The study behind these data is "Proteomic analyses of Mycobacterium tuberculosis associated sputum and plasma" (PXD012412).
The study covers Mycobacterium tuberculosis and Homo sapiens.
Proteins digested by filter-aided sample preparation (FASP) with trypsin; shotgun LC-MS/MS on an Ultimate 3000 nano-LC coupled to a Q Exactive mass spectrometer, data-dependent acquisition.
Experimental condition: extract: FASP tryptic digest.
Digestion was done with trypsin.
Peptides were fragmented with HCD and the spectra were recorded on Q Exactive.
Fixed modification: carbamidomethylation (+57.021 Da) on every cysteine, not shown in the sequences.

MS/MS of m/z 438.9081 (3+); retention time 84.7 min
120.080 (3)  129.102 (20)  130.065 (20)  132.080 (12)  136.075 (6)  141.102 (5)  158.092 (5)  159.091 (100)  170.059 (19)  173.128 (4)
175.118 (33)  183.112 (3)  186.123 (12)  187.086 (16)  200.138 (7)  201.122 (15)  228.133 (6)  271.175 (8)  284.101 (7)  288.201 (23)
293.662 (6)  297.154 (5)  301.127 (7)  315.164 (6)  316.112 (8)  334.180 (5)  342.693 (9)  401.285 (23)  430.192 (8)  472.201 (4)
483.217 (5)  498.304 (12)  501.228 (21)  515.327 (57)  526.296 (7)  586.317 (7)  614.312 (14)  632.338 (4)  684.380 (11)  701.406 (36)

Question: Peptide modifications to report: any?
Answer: None to report.

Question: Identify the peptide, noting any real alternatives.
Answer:
1. GKEDAIWNLLR | 99%

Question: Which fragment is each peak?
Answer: y1-NH3 = 158.092 | imm W = 159.091 | y1 = 175.118 | b2 = 186.123 | internal NL-CO = 200.138 | internal NL = 228.133 | y2-NH3 = 271.175 | y2 = 288.201 | b3-H2O = 297.154 | internal WN = 301.127 | b3 = 315.164 | internal EDA = 316.112 | y5-NH3^2+ = 342.693 | y3 = 401.285 | b4 = 430.192 | b5-H2O = 483.217 | y4-NH3 = 498.304 | b5 = 501.228 | y4 = 515.327 | a6 = 586.317 | b6 = 614.312 | y5-NH3 = 684.380 | y5 = 701.406